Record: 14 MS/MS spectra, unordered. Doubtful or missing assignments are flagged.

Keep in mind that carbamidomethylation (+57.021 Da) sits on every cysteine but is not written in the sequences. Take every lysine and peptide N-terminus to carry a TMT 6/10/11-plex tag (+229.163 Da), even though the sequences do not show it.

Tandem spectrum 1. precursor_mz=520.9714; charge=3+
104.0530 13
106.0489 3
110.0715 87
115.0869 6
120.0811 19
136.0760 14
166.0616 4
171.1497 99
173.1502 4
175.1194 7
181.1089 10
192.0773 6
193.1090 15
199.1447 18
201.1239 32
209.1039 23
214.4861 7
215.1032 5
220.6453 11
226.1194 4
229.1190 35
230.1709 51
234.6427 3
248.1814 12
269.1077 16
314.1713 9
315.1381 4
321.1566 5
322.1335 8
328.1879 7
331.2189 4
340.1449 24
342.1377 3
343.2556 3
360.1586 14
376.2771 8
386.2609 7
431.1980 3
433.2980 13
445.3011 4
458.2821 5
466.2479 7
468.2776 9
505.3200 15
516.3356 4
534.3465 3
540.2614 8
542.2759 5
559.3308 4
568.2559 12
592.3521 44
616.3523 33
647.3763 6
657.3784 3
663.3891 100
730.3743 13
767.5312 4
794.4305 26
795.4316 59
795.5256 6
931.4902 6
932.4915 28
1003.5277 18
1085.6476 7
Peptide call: LDTGPQSLSGK, 90%
Molecular formula: C62[13C]8H119N15[15N]2O22; Calculated mass: 1559.8925 Da; Residues the ladder does not order: P5-S9
Marked peaks: 230.17 cleaved tag | 343.26 b1 | 376.28 y1 | 433.30 y2 | 458.28 b2 | 559.33 b3 | 616.35 b4

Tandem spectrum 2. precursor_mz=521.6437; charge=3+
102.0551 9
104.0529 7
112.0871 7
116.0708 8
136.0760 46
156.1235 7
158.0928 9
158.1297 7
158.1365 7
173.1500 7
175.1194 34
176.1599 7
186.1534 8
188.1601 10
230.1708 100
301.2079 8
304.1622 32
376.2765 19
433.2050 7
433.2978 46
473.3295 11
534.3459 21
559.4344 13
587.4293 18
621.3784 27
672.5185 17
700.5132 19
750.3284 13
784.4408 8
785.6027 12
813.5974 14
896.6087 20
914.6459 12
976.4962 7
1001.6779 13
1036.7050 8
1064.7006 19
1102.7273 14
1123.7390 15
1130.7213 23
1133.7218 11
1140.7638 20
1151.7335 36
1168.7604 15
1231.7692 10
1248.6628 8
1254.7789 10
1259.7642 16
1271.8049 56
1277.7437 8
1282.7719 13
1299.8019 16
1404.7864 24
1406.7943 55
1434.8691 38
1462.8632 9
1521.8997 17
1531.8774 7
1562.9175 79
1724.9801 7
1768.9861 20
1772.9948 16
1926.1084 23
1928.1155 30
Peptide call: KLITSEEER, 99%
Molecular formula: C62[13C]8H121N15[15N]2O22; Calculated mass: 1561.9081 Da; Residues the ladder does not order: none
Marked peaks: 102.06 immonium E | 112.09 immonium R-NH3 | 158.09 y1-NH3 | 175.12 y1 | 230.17 cleaved tag | 304.16 y2 | 433.21 y3 | 559.43 a1 | 587.43 b1 | 621.38 b7-H2O²⁺ | 672.52 a2 | 700.51 b2 | 750.33 y6 | 785.60 a3 | 813.60 b3 | 914.65 b4 | 976.50 y8 | 1001.68 b5 | 1102.73 a6 | 1130.72 b6 | 1231.77 a7 | 1259.76 b7 | 1562.92 parent

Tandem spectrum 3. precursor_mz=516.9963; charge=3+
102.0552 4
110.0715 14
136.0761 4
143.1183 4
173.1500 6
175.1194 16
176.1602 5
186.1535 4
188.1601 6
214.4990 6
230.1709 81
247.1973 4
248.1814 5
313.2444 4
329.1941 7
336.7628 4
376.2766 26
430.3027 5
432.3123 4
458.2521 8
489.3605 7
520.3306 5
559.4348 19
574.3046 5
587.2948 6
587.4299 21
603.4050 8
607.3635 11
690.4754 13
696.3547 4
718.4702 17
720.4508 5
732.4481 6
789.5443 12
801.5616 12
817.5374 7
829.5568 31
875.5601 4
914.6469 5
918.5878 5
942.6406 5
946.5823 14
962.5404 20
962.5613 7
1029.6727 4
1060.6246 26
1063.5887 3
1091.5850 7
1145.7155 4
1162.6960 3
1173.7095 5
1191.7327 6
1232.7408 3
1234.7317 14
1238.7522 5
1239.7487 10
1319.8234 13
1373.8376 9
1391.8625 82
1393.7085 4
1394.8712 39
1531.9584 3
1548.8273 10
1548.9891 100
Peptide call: KMVENIK, 50%; KMVENLK, 50%
Marked peaks for the first candidate: 102.06 immonium E | 230.17 cleaved tag | 376.28 y1 | 489.36 y2 | 559.43 a1 | 587.43 b1 | 603.41 y3 | 690.48 a2 | 718.47 b2 | 732.45 y4 | 789.54 a3 | 817.54 b3 | 918.59 a4 | 946.58 b4 | 962.56 y6 | 1060.62 b5 | 1145.72 a6 | 1173.71 b6 | 1548.99 parent

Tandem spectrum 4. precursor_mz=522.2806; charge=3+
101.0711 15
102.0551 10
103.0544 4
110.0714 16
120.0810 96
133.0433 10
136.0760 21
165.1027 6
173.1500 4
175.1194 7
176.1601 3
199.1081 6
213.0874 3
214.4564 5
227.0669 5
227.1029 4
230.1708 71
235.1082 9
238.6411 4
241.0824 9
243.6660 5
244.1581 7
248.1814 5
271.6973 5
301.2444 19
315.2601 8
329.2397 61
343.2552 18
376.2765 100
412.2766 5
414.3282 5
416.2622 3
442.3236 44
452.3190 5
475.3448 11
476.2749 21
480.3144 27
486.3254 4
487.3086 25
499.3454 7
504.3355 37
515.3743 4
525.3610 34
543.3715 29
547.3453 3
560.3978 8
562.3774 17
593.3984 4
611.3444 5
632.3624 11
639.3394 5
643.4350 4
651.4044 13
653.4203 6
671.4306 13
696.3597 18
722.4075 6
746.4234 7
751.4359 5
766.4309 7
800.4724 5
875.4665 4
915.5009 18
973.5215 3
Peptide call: VM(+15.99)YGFCSVK, 99%
Molecular formula: C65[13C]8H115N13[15N]2O18S2; Calculated mass: 1563.8195 Da; Residues the ladder does not order: none
Marked peaks: 120.08 immonium F | 133.04 immonium C(cam) | 136.08 immonium Y | 230.17 cleaved tag | 301.24 a1 | 329.24 b1 | 376.28 y1 | 412.28 b2-CH4SO | 475.34 y2 | 476.27 b2 | 562.38 y3 | 611.34 a3 | 632.36 b4-CH4SO | 639.34 b3 | 696.36 b4 | 722.41 y4

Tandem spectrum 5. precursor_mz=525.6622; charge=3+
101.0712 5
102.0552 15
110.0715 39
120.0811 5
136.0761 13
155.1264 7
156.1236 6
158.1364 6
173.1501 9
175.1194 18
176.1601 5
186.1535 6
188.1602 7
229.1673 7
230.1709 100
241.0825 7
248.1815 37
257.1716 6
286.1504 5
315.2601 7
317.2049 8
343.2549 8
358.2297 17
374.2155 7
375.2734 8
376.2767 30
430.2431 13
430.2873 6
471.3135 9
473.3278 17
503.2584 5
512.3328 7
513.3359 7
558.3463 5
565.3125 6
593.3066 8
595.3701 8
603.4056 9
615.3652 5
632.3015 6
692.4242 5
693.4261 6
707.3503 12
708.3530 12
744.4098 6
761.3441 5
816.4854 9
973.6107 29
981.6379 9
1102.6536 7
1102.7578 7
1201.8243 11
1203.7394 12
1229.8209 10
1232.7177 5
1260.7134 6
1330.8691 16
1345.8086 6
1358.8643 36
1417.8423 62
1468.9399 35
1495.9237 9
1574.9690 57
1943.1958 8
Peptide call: LAKSDEPK, 90%
Molecular formula: C62[13C]12H126N13[15N]3O20; Calculated mass: 1573.9648 Da; Residues the ladder does not order: A2-D5
Marked peaks: 102.06 immonium E | 230.17 cleaved tag | 315.26 a1 | 343.25 b1 | 376.28 y1 | 473.33 y2 | 973.61 b5 | 1102.65 b6 | 1232.72 y7 | 1574.97 parent

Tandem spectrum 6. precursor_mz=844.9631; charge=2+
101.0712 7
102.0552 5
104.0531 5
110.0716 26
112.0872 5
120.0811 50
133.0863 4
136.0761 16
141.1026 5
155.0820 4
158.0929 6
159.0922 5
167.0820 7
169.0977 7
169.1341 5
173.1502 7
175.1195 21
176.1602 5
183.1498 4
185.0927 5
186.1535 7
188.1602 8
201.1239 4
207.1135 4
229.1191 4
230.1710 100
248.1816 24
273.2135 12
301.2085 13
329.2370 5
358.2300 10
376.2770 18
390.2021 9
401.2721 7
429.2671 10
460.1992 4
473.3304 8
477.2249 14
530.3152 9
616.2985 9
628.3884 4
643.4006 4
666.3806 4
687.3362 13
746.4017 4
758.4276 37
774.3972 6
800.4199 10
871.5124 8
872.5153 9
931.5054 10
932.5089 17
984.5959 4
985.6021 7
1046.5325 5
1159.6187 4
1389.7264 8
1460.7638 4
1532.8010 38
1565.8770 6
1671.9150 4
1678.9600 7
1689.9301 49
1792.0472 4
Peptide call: AGATLDLLVENMGR, 99%
Molecular formula: C69[13C]4H126N19[15N]O23S; Calculated mass: 1687.9130 Da; Residues the ladder does not order: V9-E10, N11-G13
Marked peaks: 102.06 immonium E | 104.05 immonium M | 112.09 immonium R-NH3 | 158.09 y1-NH3 | 175.12 y1 | 230.17 cleaved tag | 273.21 a1 | 301.21 b1 | 358.23 b2 | 401.27 a3 | 429.27 b3 | 460.20 y4-NH3 | 477.22 y4 | 530.32 b4 | 643.40 b5 | 758.43 b6 | 871.51 b7 | 931.51 y8 | 984.60 b8 | 1046.53 y9 | 1159.62 y10

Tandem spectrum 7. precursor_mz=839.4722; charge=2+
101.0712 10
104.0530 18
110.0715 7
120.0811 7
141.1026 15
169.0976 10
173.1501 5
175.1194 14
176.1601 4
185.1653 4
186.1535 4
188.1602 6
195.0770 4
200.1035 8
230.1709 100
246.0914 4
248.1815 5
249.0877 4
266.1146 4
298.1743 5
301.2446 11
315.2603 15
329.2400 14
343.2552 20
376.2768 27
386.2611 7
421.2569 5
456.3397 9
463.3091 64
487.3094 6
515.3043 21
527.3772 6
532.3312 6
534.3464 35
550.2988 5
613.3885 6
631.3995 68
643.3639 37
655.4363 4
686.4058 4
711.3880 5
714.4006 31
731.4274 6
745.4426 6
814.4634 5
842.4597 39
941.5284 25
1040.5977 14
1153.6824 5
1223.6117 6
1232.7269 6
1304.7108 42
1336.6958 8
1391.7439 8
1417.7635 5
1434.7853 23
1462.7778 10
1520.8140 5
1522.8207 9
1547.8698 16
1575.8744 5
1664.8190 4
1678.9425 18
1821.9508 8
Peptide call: ILAQSASVEEVFR, 90%
Molecular formula: C72[13C]4H125N18[15N]O23; Calculated mass: 1676.9300 Da; Residues the ladder does not order: S5-E9, V11-F12
Marked peaks: 101.07 immonium Q | 120.08 immonium F | 175.12 y1 | 230.17 cleaved tag | 315.26 a1 | 343.26 b1 | 421.26 y3 | 456.34 b2 | 527.38 b3 | 550.30 y4 | 655.44 b4

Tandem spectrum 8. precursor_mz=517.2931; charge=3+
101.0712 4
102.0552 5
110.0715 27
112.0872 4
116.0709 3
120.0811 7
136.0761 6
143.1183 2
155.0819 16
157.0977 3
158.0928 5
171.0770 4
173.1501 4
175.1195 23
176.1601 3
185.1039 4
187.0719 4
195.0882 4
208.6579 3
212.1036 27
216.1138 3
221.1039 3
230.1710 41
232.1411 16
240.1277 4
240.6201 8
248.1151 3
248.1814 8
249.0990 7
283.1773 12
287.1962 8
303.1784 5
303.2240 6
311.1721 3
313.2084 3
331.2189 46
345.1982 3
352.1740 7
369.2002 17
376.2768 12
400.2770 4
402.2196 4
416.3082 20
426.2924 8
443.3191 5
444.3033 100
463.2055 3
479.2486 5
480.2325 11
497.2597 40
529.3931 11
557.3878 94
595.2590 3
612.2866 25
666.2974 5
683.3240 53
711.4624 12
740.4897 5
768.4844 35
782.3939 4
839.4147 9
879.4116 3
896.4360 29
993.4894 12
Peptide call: TILPGGVADQHGR, 99%
Molecular formula: C64[13C]4H113N20[15N]O20; Calculated mass: 1548.8575 Da; Residues the ladder does not order: none
Marked peaks: 101.07 immonium Q | 110.07 immonium H | 112.09 immonium R-NH3 | 155.08 int. PG | 157.10 int. GV | 158.09 y1-NH3 | 175.12 y1 | 185.10 y3²⁺ | 187.07 int. AD | 195.09 int. HG | 212.10 int. PGG | 230.17 cleaved tag | 232.14 y2 | 240.62 y4-NH3²⁺ | 303.22 a1 | 311.17 int. PGGV | 331.22 b1 | 352.17 y3-NH3 | 369.20 y3 | 416.31 a2 | 426.29 b2-H2O | 444.30 b2 | 479.25 y4-H2O | 480.23 y4-NH3 | 497.26 y4 | 529.39 a3 | 557.39 b3 | 595.26 y5-NH3 | 612.29 y5 | 666.30 y6-NH3 | 683.32 y6 | 711.46 b5 | 740.49 a6 | 768.48 b6 | 782.39 y7 | 839.41 y8 | 879.41 y9-NH3 | 896.44 y9 | 993.49 y10

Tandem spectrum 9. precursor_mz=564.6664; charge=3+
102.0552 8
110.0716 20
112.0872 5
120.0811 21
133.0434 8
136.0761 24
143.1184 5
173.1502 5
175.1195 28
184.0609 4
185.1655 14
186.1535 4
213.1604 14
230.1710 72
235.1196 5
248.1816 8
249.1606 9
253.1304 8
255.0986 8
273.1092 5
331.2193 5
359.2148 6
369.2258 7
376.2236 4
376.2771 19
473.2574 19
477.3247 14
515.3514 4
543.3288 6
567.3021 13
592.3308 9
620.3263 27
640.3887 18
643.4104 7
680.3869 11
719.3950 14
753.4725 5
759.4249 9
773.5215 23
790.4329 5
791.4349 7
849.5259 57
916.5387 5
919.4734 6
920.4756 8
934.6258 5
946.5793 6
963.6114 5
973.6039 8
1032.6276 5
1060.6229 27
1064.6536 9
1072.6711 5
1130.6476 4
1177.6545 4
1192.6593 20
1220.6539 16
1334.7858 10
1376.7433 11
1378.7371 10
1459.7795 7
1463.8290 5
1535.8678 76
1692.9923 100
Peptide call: ENFVAEIQKR, 99%
Molecular formula: C70[13C]8H128N18[15N]2O21; Calculated mass: 1690.9772 Da; Residues the ladder does not order: I7-K9
Marked peaks: 102.06 immonium E | 112.09 immonium R-NH3 | 120.08 immonium F | 175.12 y1 | 230.17 cleaved tag | 331.22 a1 | 359.21 b1 | 473.26 b2 | 515.35 y2-NH3 | 592.33 a3 | 620.33 b3 | 643.41 y3-NH3 | 719.40 b4 | 773.52 y4 | 790.43 b5 | 919.47 b6 | 973.60 y6 | 1072.67 y7

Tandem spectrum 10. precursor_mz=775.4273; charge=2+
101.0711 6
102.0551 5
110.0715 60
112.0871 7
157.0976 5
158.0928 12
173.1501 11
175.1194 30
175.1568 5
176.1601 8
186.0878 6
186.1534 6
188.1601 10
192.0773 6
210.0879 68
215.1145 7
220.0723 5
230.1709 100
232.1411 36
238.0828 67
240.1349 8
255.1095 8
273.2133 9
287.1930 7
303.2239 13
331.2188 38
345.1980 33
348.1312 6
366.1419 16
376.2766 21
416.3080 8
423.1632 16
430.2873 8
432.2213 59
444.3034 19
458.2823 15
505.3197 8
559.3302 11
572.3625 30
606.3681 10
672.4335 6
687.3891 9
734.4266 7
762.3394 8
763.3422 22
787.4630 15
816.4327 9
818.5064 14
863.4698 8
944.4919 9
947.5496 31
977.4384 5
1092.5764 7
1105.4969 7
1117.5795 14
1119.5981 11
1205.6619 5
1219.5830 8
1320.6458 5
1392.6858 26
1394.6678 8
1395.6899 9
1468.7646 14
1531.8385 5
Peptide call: DLTQEQTEK, 99%
Molecular formula: C60[13C]8H114N14[15N]2O24; Calculated mass: 1548.8401 Da; Residues the ladder does not order: none
Marked peaks: 101.07 immonium Q | 102.06 immonium E | 230.17 cleaved tag | 345.20 b1 | 376.28 y1 | 430.29 a2 | 458.28 b2 | 505.32 y2 | 559.33 b3 | 606.37 y3 | 687.39 b4 | 734.43 y4 | 816.43 b5 | 863.47 y5 | 944.49 b6 | 1092.58 y7 | 1205.66 y8

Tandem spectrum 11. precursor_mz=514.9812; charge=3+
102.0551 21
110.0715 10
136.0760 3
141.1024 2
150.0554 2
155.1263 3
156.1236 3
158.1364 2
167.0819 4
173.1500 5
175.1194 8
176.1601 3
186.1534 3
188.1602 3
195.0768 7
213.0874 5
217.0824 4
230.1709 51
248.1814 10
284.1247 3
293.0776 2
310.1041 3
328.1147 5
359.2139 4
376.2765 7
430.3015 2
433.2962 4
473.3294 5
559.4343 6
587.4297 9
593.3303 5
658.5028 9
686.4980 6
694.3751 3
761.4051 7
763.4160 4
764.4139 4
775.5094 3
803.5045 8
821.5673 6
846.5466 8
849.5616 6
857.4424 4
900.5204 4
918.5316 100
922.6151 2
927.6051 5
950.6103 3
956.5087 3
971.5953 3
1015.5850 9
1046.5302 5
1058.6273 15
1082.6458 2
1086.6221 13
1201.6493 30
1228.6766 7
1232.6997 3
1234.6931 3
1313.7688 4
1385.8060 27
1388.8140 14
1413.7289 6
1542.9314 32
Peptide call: KVYTCGK, 90%
Molecular formula: C61[13C]12H122N13[15N]3O17S; Calculated mass: 1541.9208 Da; Residues the ladder does not order: none
Marked peaks: 136.08 immonium Y | 230.17 cleaved tag | 376.28 y1 | 433.30 y2 | 559.43 a1 | 587.43 b1 | 593.33 y3 | 658.50 a2 | 686.50 b2 | 694.38 y4 | 821.57 a3 | 849.56 b3 | 857.44 y5 | 922.62 a4 | 950.61 b4 | 956.51 y6 | 1542.93 parent

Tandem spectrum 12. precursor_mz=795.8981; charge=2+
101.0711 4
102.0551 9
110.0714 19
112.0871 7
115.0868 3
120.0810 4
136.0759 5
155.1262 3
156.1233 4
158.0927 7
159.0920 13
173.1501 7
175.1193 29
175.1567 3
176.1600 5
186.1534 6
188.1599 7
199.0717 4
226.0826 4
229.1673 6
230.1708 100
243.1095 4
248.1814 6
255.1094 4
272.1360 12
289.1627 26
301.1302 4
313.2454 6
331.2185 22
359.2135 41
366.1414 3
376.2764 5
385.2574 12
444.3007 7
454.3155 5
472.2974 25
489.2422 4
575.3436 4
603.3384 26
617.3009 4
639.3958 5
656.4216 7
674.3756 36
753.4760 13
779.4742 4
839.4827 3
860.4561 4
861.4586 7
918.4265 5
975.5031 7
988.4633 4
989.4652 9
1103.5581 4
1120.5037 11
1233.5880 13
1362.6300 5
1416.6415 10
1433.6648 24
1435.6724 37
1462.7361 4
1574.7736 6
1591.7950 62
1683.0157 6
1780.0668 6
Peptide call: ELMAWNQAENR, 99%
Molecular formula: C65[13C]4H108N19[15N]O21S; Calculated mass: 1589.7823 Da; Residues the ladder does not order: A8-E9
Marked peaks: 101.07 immonium Q | 102.06 immonium E | 112.09 immonium R-NH3 | 158.09 y1-NH3 | 159.09 immonium W | 175.12 y1 | 230.17 cleaved tag | 272.14 y2-NH3 | 289.16 y2 | 331.22 a1 | 359.21 b1 | 444.30 a2 | 472.30 b2 | 489.24 y4 | 575.34 a3 | 603.34 b3 | 617.30 y5 | 674.38 b4 | 860.46 b5 | 988.46 y8

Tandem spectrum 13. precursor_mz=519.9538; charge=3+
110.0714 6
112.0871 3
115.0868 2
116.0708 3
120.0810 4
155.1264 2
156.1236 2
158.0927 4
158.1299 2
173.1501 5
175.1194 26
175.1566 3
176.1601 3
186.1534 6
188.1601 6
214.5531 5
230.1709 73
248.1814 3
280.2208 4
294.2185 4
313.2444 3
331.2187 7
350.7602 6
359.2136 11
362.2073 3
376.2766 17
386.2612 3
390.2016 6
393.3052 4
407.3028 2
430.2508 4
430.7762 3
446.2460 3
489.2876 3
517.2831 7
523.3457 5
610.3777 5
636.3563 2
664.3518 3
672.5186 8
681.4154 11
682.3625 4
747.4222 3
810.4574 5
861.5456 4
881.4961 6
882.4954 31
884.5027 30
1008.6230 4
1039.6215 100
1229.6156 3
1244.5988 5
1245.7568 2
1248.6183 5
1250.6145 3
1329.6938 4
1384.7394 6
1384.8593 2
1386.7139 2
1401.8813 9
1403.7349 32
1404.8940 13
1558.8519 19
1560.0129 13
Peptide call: CIKFSSSDR, 90%
Molecular formula: C61[13C]8H114N16[15N]2O20S; Calculated mass: 1556.8387 Da; Residues the ladder does not order: I2-K3, F4-D8
Marked peaks: 112.09 immonium R-NH3 | 120.08 immonium F | 158.09 y1-NH3 | 175.12 y1 | 230.17 cleaved tag | 362.21 a1 | 390.20 b1 | 430.78 b3²⁺

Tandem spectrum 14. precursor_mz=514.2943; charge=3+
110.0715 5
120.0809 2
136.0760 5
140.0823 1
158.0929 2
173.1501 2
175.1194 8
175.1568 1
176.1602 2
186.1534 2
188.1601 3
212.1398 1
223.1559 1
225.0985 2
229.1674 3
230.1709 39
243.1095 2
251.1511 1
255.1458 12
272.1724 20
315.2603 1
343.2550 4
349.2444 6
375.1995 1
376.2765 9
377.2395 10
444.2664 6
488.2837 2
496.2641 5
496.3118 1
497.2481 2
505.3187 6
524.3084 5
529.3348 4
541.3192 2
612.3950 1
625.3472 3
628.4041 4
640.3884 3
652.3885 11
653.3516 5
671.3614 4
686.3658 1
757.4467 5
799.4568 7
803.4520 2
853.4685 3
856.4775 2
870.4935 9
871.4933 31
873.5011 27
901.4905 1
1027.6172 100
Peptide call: VDPVYIHLAER, 90%
Molecular formula: C68[13C]4H114N17[15N]O19; Calculated mass: 1539.8612 Da; Residues the ladder does not order: V1-D2, A9-E10
Marked peaks: 110.07 immonium H | 136.08 immonium Y | 158.09 y1-NH3 | 175.12 y1 | 230.17 cleaved tag | 375.20 y3 | 444.27 b2 | 488.28 y4 | 541.32 b3 | 612.40 a4 | 625.35 y5 | 640.39 b4 | 803.45 b5 | 901.49 y7

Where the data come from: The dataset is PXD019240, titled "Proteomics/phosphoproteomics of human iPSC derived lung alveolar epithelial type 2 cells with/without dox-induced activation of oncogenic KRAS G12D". Species sampled: Homo sapiens. The digesting enzyme was trypsin. Data were collected on Q Exactive HF-X. Charge deconvolution was applied to those fragments whose charge was readable.